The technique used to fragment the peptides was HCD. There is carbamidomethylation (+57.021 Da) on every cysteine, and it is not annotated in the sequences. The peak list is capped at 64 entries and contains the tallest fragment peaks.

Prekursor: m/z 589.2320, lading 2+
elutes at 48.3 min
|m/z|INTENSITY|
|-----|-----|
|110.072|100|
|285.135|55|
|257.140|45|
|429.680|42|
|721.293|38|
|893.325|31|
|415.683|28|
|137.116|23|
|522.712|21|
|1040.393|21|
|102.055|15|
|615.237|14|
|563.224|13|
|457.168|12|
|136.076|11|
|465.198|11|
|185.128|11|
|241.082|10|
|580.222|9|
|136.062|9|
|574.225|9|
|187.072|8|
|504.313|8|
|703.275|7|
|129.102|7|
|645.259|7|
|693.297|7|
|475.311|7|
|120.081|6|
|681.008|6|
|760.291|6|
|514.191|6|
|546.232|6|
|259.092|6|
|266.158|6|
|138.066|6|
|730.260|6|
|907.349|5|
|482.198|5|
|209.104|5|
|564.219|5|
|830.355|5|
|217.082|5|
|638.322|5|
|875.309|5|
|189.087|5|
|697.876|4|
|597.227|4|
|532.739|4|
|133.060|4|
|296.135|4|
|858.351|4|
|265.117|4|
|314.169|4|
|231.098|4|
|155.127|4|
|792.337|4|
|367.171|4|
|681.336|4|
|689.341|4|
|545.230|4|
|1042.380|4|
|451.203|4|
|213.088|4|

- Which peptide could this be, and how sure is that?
  #1 HFYDTGHADD, 0.99

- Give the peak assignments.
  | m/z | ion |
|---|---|
| 110.072 | imm H |
| 120.081 | imm F |
| 136.076 | imm Y |
| 187.072 | AD internal |
| 189.087 | DT-CO internal |
| 209.104 | HA internal |
| 217.082 | DT internal |
| 257.140 | a2 |
| 285.135 | b2 |
| 296.135 | TGH internal |
| 367.171 | TGHA internal |
| 429.680 | b7++ |
| 457.168 | y4 |
| 465.198 | b8++ |
| 514.191 | y5 |
| 522.712 | b9++ |
| 563.224 | b4 |
| 580.222 | precursor-H2O++ |
| 597.227 | y6-H2O |
| 615.237 | y6 |
| 693.297 | a6 |
| 721.293 | b6 |
| 730.260 | y7 |
| 830.355 | a7 |
| 858.351 | b7 |
| 875.309 | y8-H2O |
| 893.325 | y8 |
| 1040.393 | y9 |